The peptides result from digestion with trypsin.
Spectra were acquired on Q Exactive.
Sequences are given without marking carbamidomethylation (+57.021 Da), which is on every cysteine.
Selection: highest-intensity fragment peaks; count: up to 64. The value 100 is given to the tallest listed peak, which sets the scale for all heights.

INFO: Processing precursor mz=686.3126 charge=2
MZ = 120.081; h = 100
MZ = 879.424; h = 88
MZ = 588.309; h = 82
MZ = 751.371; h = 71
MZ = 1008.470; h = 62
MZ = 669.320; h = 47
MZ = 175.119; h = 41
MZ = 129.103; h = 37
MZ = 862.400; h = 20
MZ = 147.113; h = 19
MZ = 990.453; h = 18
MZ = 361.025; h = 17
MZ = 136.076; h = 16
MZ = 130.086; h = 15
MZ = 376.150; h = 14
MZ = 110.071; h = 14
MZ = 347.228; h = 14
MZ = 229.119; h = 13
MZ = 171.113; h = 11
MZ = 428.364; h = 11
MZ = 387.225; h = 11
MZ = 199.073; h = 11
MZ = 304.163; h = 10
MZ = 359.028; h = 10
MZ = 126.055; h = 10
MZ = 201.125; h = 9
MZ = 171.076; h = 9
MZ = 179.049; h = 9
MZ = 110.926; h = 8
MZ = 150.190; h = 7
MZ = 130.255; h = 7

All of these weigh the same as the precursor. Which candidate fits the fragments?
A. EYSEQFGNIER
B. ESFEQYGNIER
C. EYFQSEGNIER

Choose B, ESFEQYGNIER.

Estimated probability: 99%
Peak labels:
120.08  imm. F
136.08  imm. Y
175.12  y(1)
199.07  b(2)-H2O
304.16  y(2)
588.31  y(5)
751.37  y(6)
862.40  y(7)-NH3
879.42  y(7)
990.45  y(8)-H2O
1008.47  y(8)